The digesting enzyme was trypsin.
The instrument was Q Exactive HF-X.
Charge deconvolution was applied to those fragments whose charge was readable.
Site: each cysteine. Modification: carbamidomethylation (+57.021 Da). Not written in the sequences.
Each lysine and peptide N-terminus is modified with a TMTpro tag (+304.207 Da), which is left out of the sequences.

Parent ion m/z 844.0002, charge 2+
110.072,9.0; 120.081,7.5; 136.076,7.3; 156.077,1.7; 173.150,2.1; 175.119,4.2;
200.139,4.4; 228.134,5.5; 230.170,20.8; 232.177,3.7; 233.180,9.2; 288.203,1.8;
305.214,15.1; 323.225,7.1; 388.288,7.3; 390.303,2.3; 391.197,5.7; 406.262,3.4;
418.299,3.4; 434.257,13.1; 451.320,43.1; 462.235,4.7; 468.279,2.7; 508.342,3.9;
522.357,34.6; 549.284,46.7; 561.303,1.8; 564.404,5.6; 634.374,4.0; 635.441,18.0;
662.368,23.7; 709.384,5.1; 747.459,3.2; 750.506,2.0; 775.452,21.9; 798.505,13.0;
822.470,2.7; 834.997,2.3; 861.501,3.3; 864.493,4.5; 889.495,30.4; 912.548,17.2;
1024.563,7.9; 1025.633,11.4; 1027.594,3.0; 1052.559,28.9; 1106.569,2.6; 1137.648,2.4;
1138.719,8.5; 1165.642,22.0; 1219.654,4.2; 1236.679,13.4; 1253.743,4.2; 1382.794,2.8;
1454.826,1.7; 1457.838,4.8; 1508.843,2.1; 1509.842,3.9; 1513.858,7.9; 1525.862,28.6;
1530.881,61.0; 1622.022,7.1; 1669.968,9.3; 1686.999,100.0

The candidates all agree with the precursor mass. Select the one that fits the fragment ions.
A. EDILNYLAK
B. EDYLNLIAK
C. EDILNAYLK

A, which is EDILNYLAK. In terms of matched b and y ions, the counts are 16 for A, 10 for B and 13 for C.

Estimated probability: 99%
Peak identities: immonium Y 136.076 | internal-LN-CO 200.139 | internal-LN 228.134 | whole tag 305.214 | internal-LNY 391.197 | a(1) 406.262 | b(1) 434.257 | y(1) 451.320 | internal-NYLA 462.235 | y(2) 522.357 | b(2) 549.284 | a(3) 634.374 | y(3) 635.441 | b(3) 662.368 | a(4) 747.459 | b(4) 775.452 | y(4) 798.505 | precursor-H2O^2 834.997 | a(5) 861.501 | b(5) 889.495 | y(5) 912.548 | a(6) 1024.563 | y(6) 1025.633 | b(6) 1052.559 | a(7) 1137.648 | y(7) 1138.719 | b(7) 1165.642 | b(8)-NH3 1219.654 | b(8) 1236.679 | y(8) 1253.743 | precursor 1686.999